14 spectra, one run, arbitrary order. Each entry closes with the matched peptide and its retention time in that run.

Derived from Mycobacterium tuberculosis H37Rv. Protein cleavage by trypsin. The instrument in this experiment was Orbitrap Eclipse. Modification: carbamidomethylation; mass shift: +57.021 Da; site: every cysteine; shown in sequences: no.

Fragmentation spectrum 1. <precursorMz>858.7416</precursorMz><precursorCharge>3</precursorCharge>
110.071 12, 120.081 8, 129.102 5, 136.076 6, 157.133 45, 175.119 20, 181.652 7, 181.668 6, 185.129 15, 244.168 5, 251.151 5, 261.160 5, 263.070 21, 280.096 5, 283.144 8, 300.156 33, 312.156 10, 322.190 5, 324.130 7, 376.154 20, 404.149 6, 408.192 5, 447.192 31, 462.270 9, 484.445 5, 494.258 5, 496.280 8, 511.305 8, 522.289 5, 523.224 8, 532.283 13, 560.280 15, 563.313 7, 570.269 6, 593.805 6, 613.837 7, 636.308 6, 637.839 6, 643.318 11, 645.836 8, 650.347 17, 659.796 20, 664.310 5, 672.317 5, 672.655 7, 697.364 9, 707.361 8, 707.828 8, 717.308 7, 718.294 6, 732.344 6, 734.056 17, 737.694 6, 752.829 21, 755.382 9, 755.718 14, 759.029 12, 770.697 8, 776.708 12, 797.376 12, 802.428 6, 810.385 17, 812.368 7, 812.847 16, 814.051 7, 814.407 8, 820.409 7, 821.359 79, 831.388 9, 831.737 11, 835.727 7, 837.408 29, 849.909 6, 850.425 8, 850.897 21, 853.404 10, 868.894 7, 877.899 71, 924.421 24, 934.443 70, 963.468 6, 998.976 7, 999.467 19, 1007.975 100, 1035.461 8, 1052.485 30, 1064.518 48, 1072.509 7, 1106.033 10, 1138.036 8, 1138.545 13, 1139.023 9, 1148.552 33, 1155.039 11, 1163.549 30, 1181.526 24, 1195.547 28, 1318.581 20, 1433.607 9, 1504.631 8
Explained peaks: y1 at 175.119; y4 at 462.270; y5 at 563.313; y6 at 650.347; y7 at 810.385; y8 at 924.421; y9 at 1052.485; y10 at 1181.526; y11 at 1318.581; y11++ at 659.796; y12 at 1433.607; y12++ at 717.308; y13++ at 752.829; y14++ at 821.359; y15++ at 877.899; y16++ at 934.443; y17++ at 1007.975; y18++ at 1064.518; y19++ at 1138.036; y19+++ at 759.029; y20++ at 1195.547; b2 at 185.129; b3 at 300.156; b4 at 447.192; b5 at 560.280; y9-NH3 at 1035.461; y14-NH3++ at 812.847; y15-H2O++ at 868.894; y17-H2O++ at 998.976; y17-NH3++ at 999.467; y19-CH4SO++ at 1106.033; y20-CH4SO++ at 1163.549; b5-CH4SO at 496.280; a2 at 157.133; a5 at 532.283; precursor-CH4SO+++ at 837.408; int LH at 251.151; int LF at 261.160; int DM[+15.9949] at 263.070; int LHA at 322.190; int HAD at 324.130; int LDM[+15.9949] at 376.154; int FILH at 511.305; int DM[+15.9949]LF at 523.224; imm. H at 110.071; imm. F at 120.081; y19++ isotope at 1138.545
Putative peptide: ALDM[+15.9949]LFILHADHEQNCSTSTVR
Confidence: 0.99
Other possibilities: none found
tR = 87.0 min

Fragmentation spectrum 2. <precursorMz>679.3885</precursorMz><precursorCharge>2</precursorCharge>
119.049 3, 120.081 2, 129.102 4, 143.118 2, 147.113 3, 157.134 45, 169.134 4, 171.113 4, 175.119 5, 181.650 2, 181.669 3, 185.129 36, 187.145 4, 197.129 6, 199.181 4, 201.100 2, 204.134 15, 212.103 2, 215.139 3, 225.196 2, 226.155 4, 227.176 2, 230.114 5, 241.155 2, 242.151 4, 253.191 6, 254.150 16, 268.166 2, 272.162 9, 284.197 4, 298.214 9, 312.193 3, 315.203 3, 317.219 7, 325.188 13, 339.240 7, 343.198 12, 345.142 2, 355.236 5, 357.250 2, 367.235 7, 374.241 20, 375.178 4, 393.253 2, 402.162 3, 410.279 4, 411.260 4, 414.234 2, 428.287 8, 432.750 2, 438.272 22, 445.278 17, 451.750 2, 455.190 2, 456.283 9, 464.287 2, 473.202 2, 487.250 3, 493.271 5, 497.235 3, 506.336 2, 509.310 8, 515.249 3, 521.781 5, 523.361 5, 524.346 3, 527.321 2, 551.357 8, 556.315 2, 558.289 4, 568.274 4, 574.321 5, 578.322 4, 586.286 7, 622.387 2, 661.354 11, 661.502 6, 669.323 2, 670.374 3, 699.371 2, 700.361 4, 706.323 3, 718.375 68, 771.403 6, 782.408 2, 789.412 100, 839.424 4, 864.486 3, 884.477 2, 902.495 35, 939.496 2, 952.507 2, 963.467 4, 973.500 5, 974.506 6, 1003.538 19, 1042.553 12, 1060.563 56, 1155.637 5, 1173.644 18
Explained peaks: y1 at 147.113; y2 at 204.134; y3 at 317.219; y4 at 374.241; y5 at 445.278; y6 at 574.321; y7 at 661.354; y8 at 718.375; y9 at 789.412; y10 at 902.495; y10++ at 451.750; y11 at 1003.538; y12 at 1060.563; y13 at 1173.644; b2 at 185.129; b3 at 298.214; b4 at 355.236; b5 at 456.283; y1-H2O at 129.102; y6-H2O at 556.315; y8-H2O at 700.361; y9-H2O at 771.403; y11-H2O++ at 493.271; y12-H2O at 1042.553; y12-H2O++ at 521.781; y13-H2O at 1155.637; y13-H2O++ at 578.322; b5-H2O at 438.272; b6-H2O at 551.357; a2 at 157.134; a5 at 428.287; int LG-CO at 143.118; int LG at 171.113; int TI-CO at 187.145; int TI-H2O at 197.129; int LL-CO at 199.181; int TI at 215.139; int LL at 227.176; int IAG at 242.151; int LGT-H2O at 254.150; int LGT at 272.162; int LLG at 284.197; int GTIA at 343.198; int AGSE at 345.142
Putative peptide: ALLGTIAGSEAGLGK
Confidence: 0.99
Other possibilities: none found
tR = 83.5 min

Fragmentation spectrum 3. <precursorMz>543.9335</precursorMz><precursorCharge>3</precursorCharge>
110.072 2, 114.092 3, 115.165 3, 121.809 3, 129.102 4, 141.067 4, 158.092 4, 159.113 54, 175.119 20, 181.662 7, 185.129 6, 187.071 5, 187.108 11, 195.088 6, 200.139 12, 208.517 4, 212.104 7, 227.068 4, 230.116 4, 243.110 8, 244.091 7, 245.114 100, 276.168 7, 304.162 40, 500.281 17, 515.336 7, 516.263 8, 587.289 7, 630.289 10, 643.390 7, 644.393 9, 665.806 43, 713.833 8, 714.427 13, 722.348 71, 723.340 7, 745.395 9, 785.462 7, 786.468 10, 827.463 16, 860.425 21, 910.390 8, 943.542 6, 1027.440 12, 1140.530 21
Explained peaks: y1 at 175.119; y2 at 304.162; y5 at 587.289; y11++ at 630.289; y12++ at 665.806; y13++ at 722.348; b2 at 187.108; b5 at 500.281; y1-NH3 at 158.092; y13-NH3++ at 713.833; a2 at 159.113; int LA at 185.129; int AD at 187.071
Putative peptide: SVLAENSGREPADER
Confidence: 0.99
Other possibilities: none found
tR = 35.8 min

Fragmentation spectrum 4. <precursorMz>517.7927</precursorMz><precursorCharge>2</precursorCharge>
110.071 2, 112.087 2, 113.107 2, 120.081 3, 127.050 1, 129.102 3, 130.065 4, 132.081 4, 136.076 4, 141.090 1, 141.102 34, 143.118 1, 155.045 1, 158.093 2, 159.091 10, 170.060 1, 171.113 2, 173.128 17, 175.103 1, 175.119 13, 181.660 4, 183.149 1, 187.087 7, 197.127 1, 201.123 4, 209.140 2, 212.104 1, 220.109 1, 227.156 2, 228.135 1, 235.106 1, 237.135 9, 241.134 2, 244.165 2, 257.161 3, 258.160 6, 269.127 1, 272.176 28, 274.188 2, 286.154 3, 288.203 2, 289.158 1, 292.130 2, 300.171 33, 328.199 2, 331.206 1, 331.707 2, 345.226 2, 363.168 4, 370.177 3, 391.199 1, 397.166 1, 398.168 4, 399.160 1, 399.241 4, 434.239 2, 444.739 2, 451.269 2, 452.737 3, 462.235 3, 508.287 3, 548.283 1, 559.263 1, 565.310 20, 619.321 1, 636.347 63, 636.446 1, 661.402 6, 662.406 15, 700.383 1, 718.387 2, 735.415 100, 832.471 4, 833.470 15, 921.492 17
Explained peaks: y1 at 175.119; y2 at 274.188; y3 at 345.226; y4 at 508.287; y5 at 565.310; y6 at 636.347; y7 at 735.415; y8 at 921.492; b2 at 300.171; b3 at 399.241; y1-NH3 at 158.093; y2-NH3 at 257.161; y3-NH3 at 328.199; y5-NH3 at 548.283; y6-NH3 at 619.321; y7-NH3 at 718.387; y8-NH3++ at 452.737; a2 at 272.176; int VA-CO at 143.118; int VA at 171.113; int VAG at 228.135; int YA at 235.106; int WV-CO at 258.160; int WV at 286.154; int AGY at 292.130; int AGYA at 363.168; int VAGY at 391.199; imm. R-NH3 at 112.087; imm. Y at 136.076; imm. W at 159.091
Putative peptide: IWVAGYAVR
Confidence: 0.99
Other possibilities: none found
tR = 76.6 min

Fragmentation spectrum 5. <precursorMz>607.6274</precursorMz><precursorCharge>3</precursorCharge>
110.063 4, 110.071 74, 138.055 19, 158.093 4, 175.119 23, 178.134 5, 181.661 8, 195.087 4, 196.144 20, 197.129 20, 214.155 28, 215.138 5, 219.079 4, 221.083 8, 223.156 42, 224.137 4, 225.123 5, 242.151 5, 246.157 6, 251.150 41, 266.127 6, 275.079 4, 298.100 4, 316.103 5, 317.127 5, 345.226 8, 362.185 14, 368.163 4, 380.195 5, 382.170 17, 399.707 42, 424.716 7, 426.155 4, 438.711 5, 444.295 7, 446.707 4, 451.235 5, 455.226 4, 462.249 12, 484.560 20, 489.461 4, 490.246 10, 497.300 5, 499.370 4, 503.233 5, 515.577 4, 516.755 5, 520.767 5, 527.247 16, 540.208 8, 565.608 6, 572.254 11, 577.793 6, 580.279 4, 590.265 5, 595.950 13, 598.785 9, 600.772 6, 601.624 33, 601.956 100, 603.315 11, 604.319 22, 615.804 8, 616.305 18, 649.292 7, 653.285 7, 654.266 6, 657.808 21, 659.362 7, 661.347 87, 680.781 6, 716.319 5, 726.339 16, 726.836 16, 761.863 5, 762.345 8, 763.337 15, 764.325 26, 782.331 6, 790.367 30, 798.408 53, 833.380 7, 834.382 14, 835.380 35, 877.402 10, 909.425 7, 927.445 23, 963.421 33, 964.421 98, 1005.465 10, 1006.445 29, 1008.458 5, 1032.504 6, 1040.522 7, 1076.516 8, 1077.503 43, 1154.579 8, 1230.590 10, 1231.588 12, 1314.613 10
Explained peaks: y1 at 175.119; y2 at 246.157; y3 at 345.226; y4 at 444.295; y6 at 661.347; y7 at 798.408; y7++ at 399.707; y8 at 927.445; y9++ at 520.767; y10 at 1154.579; y10++ at 577.793; y11 at 1314.613; y11++ at 657.808; y12++ at 726.339; y13++ at 761.863; y14++ at 790.367; y14+++ at 527.247; b2 at 242.151; y1-NH3 at 158.093; y8-H2O++ at 455.226; b2-H2O at 224.137; b2-NH3 at 225.123; b5-NH3 at 490.246; b6-H2O at 649.292; b7-H2O at 763.337; b7-H2O++ at 382.170; b8-NH3 at 877.402; b8-H2O++ at 438.711; b9-H2O at 1005.465; b9-NH3 at 1006.445; b9-H2O++ at 503.233; b10-NH3++ at 572.254; b11-NH3++ at 600.772; b12-NH3++ at 680.781; a2 at 214.155; precursor-H2O+++ at 601.624; precursor-NH3+++ at 601.956; int HG at 195.087; int GAH at 266.127; int CN at 275.079; int HC at 298.100; int GCV at 317.127; int GAHC at 426.155; imm. H at 110.071; y12++ isotope at 726.836
Putative peptide: QLGAHCNIEHGCVVAR
Confidence: 0.99
Other possibilities: none found
Likely also present: HLEACPGCLR (2+, m/z 606.79): b2 at 251.150; b3 at 380.195; b4 at 451.235; y6 at 762.345; y7 at 833.380
tR = 42.4 min

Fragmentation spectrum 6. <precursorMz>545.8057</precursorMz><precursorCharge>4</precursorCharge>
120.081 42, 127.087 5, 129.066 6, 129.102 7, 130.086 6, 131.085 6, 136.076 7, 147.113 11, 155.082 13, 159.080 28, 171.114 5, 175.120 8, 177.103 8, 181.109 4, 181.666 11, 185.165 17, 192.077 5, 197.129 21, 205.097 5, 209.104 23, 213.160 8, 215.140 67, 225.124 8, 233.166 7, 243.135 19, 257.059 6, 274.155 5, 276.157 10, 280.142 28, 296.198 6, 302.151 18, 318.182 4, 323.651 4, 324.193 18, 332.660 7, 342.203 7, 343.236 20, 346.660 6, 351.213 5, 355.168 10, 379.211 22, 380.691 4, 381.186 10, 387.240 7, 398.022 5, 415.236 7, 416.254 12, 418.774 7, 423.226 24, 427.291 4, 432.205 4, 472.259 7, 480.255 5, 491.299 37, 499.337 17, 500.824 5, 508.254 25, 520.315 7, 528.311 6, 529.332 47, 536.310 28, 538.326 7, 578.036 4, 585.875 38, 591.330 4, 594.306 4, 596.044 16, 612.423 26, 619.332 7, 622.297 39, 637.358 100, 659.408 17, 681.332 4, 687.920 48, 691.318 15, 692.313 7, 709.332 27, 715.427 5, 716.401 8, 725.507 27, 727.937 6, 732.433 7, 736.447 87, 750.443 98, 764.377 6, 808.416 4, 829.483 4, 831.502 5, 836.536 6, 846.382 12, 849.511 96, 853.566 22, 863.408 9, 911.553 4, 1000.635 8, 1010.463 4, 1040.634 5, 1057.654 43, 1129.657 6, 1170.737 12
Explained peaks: y1 at 147.113; y3 at 343.236; y4 at 499.337; y5 at 612.423; y6 at 725.507; y7 at 853.566; y7++ at 427.291; y8 at 1000.635; y8++ at 500.824; y9 at 1057.654; y9++ at 529.332; y10 at 1170.737; y10++ at 585.875; y11++ at 659.408; y12++ at 687.920; y13++ at 736.447; y13+++ at 491.299; y14+++ at 520.315; b2 at 209.104; b3 at 280.142; b4 at 379.211; b5 at 508.254; b6 at 622.297; b7 at 709.332; b7++ at 355.168; b9 at 863.408; b9++ at 432.205; y1-H2O at 129.102; y1-NH3 at 130.086; y7-NH3 at 836.536; y7-NH3++ at 418.774; y9-NH3 at 1040.634; y13-NH3++ at 727.937; b7-H2O at 691.318; b9-NH3 at 846.382; a2 at 181.109; a4 at 351.213; a5 at 480.255; a6 at 594.306; a7 at 681.332; int PG-CO at 127.087; int PG at 155.082; int AV at 171.114; int GF-CO at 177.103; int PV at 197.129; int GF at 205.097; int PGF at 302.151; int GFL at 318.182; int PGFL at 415.236; int PGFLG at 472.259; imm. F at 120.081
Putative peptide: AHAVENSPGFLGFQLLRPVK
Confidence: 0.99
Other possibilities: none found
Likely also present: EIVLTLFEK (2+, m/z 546.32): b2 at 243.135; y2 at 276.157; b3 at 342.203; y3 at 423.226; y4 at 536.310; y5 at 637.358; y6 at 750.443; y7 at 849.511
tR = 100.0 min

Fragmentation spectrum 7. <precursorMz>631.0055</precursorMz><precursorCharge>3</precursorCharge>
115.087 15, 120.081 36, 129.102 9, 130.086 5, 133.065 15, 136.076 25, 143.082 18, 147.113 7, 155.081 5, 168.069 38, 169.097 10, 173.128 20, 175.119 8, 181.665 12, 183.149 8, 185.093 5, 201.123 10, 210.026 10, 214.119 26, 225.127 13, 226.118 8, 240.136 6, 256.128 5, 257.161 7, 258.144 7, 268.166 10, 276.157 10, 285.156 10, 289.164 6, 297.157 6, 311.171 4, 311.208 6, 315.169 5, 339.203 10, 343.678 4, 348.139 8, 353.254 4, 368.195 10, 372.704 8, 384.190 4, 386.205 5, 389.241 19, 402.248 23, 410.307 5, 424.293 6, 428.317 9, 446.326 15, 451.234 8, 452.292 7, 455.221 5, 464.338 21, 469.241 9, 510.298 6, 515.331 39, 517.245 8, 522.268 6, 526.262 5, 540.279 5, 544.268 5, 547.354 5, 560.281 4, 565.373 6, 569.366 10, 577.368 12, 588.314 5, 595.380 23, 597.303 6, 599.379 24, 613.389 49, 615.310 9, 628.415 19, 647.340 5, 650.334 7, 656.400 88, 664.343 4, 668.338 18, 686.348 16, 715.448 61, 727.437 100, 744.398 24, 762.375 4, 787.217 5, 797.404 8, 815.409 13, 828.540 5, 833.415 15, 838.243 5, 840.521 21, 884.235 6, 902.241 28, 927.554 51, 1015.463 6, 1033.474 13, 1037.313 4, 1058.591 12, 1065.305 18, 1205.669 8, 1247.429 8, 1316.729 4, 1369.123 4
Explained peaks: y1 at 147.113; y2 at 276.157; y3 at 389.241; y5 at 599.379; y6 at 656.400; y7 at 727.437; y8 at 840.521; y9 at 927.554; y10 at 1058.591; y11 at 1205.669; b2 at 143.082; b3 at 214.119; b4 at 285.156; b5 at 386.205; b8 at 615.310; b9 at 686.348; b10 at 833.415; y1-H2O at 129.102; y1-NH3 at 130.086; y2-H2O at 258.144; y15-H2O++ at 744.398; b5-H2O at 368.195; b6-H2O at 469.241; b7-H2O at 540.279; b8-H2O at 597.303; b9-H2O at 668.338; b10-H2O at 815.409; b12-H2O at 1033.474; a2 at 115.087; a4 at 257.161; int GP at 155.081; int SL-CO at 173.128; int SL at 201.123; int AGP at 226.118; int GPI at 268.166; int AAAT at 315.169; int LAGP at 339.203; imm. F at 120.081
Putative peptide: AAAATTAGAFMSLAGPIIEK
Confidence: 0.99
Other possibilities: none found
tR = 104.8 min

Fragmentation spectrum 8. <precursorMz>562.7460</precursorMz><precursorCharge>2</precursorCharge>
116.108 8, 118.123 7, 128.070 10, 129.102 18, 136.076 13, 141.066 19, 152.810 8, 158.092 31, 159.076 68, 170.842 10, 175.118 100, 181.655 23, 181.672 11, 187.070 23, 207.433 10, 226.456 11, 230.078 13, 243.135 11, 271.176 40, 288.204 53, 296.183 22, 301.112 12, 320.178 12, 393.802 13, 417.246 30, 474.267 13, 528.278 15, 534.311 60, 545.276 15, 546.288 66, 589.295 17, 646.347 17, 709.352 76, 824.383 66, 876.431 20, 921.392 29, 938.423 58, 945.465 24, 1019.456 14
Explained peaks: y1 at 175.118; y2 at 288.204; y3 at 417.246; y4 at 546.288; y5 at 709.352; y6 at 824.383; y7 at 938.423; b2 at 187.070; b3 at 301.112; y1-NH3 at 158.092; y2-NH3 at 271.176; y4-H2O at 528.278; y7-NH3 at 921.392; a2 at 159.076; int ND at 230.078; int EI at 243.135; imm. Y at 136.076
Putative peptide: DANDYEEIR
Confidence: 0.99
Other possibilities: none found
tR = 42.8 min

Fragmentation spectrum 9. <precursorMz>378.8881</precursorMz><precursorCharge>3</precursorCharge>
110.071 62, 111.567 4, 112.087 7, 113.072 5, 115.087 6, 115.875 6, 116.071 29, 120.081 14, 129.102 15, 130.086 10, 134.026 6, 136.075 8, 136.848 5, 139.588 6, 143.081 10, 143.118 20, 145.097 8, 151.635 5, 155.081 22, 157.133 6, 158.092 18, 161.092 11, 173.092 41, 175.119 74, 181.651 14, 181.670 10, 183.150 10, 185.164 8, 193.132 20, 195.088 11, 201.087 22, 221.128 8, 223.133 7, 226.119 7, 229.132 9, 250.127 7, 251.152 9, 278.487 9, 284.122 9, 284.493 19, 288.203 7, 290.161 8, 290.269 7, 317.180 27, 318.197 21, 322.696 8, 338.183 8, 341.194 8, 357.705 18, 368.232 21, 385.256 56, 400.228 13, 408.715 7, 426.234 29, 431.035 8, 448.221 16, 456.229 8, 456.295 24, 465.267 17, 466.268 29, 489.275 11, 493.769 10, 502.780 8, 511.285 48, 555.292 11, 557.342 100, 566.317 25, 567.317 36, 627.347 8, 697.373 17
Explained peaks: y1 at 175.119; y3 at 400.228; y6++ at 357.705; y7++ at 426.234; y7+++ at 284.493; y9++ at 511.285; y9+++ at 341.194; b6++ at 290.161; y1-NH3 at 158.092; y6-NH3 at 697.373; y9-NH3++ at 502.780; a2 at 143.118; imm. H at 110.071; imm. R-NH3 at 112.087
Putative peptide: IGIHTGRPQR
Confidence: 0.99
Other possibilities: none found
tR = 28.3 min

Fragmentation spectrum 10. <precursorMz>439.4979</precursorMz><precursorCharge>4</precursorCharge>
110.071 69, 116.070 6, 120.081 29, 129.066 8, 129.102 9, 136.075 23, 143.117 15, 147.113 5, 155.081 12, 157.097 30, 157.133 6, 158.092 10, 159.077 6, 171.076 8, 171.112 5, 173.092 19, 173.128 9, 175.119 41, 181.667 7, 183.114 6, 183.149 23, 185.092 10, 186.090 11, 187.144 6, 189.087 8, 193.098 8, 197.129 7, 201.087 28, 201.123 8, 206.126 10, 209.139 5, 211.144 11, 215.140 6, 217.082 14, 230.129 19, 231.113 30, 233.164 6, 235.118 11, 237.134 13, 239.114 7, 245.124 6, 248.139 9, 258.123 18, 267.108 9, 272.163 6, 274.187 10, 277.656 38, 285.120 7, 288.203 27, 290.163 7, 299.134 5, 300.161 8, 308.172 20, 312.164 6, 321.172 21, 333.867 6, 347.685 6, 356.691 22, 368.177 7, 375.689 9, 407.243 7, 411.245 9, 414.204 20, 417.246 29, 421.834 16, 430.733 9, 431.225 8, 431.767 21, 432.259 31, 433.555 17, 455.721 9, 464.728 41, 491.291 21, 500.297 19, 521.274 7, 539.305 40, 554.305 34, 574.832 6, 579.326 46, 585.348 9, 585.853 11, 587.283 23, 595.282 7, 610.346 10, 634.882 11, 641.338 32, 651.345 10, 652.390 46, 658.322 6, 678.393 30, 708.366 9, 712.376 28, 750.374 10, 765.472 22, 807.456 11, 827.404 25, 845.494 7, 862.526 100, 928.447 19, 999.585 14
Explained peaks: y1 at 175.119; y2 at 274.187; y3 at 411.245; y3++ at 206.126; y5 at 539.305; y6 at 652.390; y7 at 765.472; y8 at 862.526; y8++ at 431.767; y9 at 999.585; y9++ at 500.297; y9+++ at 333.867; y11++ at 585.348; y12++ at 634.882; b2 at 185.092; b4 at 299.134; y1-NH3 at 158.092; y8-NH3 at 845.494; a2 at 157.097; int AVH at 308.172; int VAVH at 407.243; imm. H at 110.071; y11++ isotope at 585.853
Putative peptide: SPGGSTVAVHPLLGAHVR
Confidence: 0.99
Other possibilities: none found
Likely also present: QFITDASHELR (3+, m/z 439.56): y2 at 288.203; y3 at 417.246; y4 at 554.305; y5 at 641.338; y6 at 712.376; y7 at 827.404; y8 at 928.447
tR = 61.0 min

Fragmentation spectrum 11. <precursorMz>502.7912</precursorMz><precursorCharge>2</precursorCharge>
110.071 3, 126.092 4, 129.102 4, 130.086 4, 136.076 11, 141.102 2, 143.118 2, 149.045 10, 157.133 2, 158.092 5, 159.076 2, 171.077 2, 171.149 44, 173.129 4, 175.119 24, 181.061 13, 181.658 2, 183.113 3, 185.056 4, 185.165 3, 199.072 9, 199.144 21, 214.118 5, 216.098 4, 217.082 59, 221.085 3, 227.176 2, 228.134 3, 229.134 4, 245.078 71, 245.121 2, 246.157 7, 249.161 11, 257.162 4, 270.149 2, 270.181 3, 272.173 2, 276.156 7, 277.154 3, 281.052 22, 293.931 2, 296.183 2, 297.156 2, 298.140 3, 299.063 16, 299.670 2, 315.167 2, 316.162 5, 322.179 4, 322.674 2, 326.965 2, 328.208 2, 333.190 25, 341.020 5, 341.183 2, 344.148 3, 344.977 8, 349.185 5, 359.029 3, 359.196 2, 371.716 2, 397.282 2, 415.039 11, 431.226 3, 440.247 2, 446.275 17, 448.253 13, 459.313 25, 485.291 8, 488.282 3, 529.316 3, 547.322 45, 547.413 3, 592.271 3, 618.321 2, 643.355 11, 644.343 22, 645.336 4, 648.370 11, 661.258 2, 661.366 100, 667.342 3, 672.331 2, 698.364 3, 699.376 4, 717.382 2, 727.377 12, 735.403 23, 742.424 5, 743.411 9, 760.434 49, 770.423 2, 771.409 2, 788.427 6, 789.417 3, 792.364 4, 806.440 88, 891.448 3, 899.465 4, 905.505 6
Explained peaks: y1 at 175.119; y3 at 349.185; y4 at 448.253; y5 at 547.322; y6 at 648.370; y7 at 735.403; y8 at 806.440; y9 at 905.505; b2 at 199.144; b3 at 270.181; y1-NH3 at 158.092; y4-NH3 at 431.226; y5-H2O at 529.316; y7-H2O++ at 359.196; y8-H2O at 788.427; y8-NH3 at 789.417; b5-H2O at 440.247; a2 at 171.149
Putative peptide: VVASTVVSSR
Confidence: 0.99
Other possibilities: none found
Likely also present: DEVNTLSAR (2+, m/z 502.76): b2 at 245.078; y2 at 246.157; y3 at 333.190; b3 at 344.148; y4 at 446.275; y6 at 661.366; y7 at 760.434
tR = 37.9 min

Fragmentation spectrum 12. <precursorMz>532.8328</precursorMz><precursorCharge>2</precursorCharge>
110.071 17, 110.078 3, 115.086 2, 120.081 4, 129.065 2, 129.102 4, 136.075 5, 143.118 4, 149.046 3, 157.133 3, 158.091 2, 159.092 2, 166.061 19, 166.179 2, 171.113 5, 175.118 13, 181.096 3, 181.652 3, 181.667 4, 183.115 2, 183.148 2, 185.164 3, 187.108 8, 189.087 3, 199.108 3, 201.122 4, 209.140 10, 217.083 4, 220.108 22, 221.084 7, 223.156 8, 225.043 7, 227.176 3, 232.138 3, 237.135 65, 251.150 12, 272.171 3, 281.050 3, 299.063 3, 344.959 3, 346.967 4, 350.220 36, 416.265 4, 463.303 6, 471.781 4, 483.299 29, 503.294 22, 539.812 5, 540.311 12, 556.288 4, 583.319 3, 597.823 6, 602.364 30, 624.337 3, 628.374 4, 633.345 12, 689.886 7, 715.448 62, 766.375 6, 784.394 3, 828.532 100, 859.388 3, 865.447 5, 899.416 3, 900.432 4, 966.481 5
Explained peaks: y1 at 175.118; y2 at 232.138; y4 at 416.265; y5 at 503.294; y6 at 602.364; y7 at 715.448; y8 at 828.532; y9++ at 483.299; b2 at 237.135; b3 at 350.220; b4 at 463.303; y1-NH3 at 158.091; a2 at 209.140; int LG-CO at 143.118; int LG at 171.113; int VS at 187.108; int HL-CO at 223.156; int LL at 227.176; int HL at 251.150; imm. H at 110.071
Putative peptide: VHLLVSALGR
Confidence: 0.99
Other possibilities: none found
tR = 72.2 min

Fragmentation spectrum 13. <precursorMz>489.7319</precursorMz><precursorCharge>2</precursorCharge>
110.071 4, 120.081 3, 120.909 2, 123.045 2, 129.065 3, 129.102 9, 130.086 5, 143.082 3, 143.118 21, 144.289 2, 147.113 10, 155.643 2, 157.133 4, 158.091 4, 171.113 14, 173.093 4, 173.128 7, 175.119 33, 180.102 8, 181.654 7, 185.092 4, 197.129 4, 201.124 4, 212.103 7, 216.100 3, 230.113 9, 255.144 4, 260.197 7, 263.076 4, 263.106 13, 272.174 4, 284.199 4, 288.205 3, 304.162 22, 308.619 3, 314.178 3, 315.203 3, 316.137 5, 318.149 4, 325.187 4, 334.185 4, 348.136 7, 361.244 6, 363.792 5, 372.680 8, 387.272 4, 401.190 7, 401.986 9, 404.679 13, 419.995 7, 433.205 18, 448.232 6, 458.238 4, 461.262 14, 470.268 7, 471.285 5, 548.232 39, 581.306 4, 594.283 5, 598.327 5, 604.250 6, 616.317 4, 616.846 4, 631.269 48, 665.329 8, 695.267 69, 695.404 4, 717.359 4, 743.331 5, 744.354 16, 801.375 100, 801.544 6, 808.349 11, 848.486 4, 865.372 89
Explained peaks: y1 at 175.119; y2 at 304.162; y3 at 433.205; y4 at 548.232; y5 at 695.267; y5++ at 348.136; y6 at 808.349; y6++ at 404.679; y7 at 865.372; b2 at 171.113; b3 at 284.199; y1-NH3 at 158.091; y5-CH4SO at 631.269; y5-CH4SO++ at 316.137; y6-CH4SO at 744.354; y6-CH4SO++ at 372.680; y7-CH4SO at 801.375; a2 at 143.118; int GIM[+15.9949] at 318.149
Putative peptide: IGIM[+15.9949]DEER
Confidence: 0.99
Other possibilities: none found
tR = 39.1 min

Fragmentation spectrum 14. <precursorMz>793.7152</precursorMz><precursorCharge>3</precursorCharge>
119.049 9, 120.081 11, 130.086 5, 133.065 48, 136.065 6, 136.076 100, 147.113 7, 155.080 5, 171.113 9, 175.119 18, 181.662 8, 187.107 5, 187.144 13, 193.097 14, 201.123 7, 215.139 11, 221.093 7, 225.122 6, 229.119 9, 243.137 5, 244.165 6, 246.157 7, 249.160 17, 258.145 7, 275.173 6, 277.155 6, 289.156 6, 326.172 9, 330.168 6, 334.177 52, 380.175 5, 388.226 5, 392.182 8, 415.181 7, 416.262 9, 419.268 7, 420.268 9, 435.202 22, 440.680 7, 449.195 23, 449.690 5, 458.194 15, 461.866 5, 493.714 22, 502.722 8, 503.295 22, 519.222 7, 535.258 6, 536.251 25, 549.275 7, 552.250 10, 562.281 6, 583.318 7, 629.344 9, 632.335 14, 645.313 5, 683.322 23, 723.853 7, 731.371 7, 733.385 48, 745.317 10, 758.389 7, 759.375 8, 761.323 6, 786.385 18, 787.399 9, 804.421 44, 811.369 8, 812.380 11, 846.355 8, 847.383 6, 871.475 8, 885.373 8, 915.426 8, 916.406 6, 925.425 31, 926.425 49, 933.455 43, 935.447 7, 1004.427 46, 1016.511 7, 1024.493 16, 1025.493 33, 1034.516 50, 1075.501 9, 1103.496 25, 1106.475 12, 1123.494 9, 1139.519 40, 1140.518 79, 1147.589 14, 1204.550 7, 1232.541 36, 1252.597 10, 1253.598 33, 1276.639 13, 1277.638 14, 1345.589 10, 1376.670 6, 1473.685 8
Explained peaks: y1 at 175.119; y2 at 246.157; y4 at 416.262; y5 at 503.295; y6 at 632.335; y7 at 733.385; y8 at 804.421; y9 at 933.455; y10 at 1034.516; y11 at 1147.589; y12 at 1276.639; b7 at 745.317; b8 at 846.355; b10 at 1004.427; b10++ at 502.722; b11 at 1103.496; b11++ at 552.250; b12 at 1232.541; b14++ at 723.853; y8-NH3 at 787.399; y10-H2O at 1016.511; y15-H2O++ at 758.389; b9-H2O++ at 458.194; b10-H2O++ at 493.714; a11 at 1075.501; a12 at 1204.550; int SAV at 258.145; y12 isotope at 1277.638
Putative peptide: TGRDDEATSAVELTEATESAVAR
Confidence: 0.99
Other possibilities: none found
Likely also present: IGYIDVNQFTCQK (2+, m/z 793.39): y1 at 147.113; b2 at 171.113; y2 at 275.173; b3 at 334.177; y3 at 435.202; y4 at 536.251; y5 at 683.322; y7 at 925.425; y8 at 1024.493; y9 at 1139.519; y10 at 1252.597
tR = 85.4 min